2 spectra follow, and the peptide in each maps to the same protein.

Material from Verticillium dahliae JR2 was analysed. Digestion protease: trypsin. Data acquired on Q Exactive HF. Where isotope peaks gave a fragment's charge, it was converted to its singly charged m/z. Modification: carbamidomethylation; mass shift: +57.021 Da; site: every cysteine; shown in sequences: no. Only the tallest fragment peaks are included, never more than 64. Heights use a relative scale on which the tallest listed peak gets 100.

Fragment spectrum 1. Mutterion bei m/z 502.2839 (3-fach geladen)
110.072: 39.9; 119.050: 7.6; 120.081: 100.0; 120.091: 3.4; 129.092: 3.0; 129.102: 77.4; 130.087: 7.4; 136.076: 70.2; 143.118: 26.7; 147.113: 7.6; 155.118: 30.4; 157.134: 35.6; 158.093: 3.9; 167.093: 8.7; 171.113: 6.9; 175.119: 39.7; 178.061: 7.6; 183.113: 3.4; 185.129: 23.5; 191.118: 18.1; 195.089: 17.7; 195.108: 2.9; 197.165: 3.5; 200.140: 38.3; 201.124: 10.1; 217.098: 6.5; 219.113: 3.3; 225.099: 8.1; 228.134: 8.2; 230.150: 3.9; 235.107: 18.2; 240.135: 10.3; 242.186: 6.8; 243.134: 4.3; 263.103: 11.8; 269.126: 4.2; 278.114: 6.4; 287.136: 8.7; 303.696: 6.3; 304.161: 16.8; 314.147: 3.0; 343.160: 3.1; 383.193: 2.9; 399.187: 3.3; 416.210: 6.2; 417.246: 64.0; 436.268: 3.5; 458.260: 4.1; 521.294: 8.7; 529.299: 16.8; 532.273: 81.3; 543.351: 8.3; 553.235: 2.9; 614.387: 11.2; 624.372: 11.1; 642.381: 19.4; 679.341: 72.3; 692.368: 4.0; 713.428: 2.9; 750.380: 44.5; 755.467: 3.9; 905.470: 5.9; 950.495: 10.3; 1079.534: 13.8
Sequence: IAIKESIAFDIER
Match confidence: confident, 99%
Other candidates: n/a
Peak annotations:
ion	m/z
immonium F	120.081
a2	157.134
y1-NH3	158.093
y1	175.119
SI-H2O internal	183.113
b2	185.129
AF-CO internal	191.118
SI internal	201.124
AF internal	219.113
FD-CO internal	235.107
IK internal	242.186
IE internal	243.134
FD internal	263.103
y2-NH3	287.136
y2	304.161
y3	417.246
IKES internal	458.260
y4	532.273
a6	614.387
b6-H2O	624.372
b6	642.381
y5	679.341
y6	750.380
b7	755.467
y8	950.495
y9	1079.534

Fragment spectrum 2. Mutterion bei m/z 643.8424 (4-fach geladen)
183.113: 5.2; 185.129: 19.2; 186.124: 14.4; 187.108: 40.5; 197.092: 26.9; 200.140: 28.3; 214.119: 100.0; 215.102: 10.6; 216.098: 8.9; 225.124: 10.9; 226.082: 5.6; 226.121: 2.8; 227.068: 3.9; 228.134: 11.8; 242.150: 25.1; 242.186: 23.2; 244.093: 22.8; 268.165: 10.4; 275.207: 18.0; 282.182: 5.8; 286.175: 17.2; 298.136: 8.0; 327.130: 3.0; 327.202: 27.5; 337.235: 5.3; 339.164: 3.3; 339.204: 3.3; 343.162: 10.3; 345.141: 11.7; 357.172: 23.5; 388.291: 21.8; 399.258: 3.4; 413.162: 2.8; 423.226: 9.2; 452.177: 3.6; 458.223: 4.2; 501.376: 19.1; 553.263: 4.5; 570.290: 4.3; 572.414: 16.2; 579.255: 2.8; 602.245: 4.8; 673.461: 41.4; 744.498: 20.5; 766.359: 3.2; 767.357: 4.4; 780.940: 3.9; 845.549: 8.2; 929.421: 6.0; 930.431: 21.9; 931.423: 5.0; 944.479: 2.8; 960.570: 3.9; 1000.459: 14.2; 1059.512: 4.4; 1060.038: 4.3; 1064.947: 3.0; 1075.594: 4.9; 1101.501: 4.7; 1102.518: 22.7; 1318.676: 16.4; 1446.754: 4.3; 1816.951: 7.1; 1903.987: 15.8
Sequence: VNLQDVSGAEIKNEDDTATAILKK
Match confidence: confident, 99%
Other candidates: n/a
Peak annotations:
ion	m/z
AI internal	185.129
a2	186.124
VS internal	187.108
b2-NH3	197.092
NL-CO internal	200.140
b2	214.119
DV internal	215.102
SGA internal	216.098
NL internal	228.134
LQ internal	242.150
IK internal	242.186
QD internal	244.093
TAI-H2O internal	268.165
y2	275.207
TAI internal	286.175
b3	327.202
y6^2+	337.235
QDV internal	343.162
SGAE internal	345.141
y3	388.291
TAIL internal	399.258
y4	501.376
b5-NH3	553.263
b5	570.290
y5	572.414
y6	673.461
y7	744.498
y8	845.549
y9	960.570
y10	1075.594
y12	1318.676
y17	1816.951
y18	1903.987

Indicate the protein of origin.
Cell division control protein 48 (BJF96_g9658, A0A2J8CQ02).

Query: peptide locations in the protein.
VNLQDVSGAEIKNEDDTATAILKK (11-34), IAIKESIAFDIER (713-725).

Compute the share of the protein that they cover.
Coverage: 37 of 816 residues, 5%.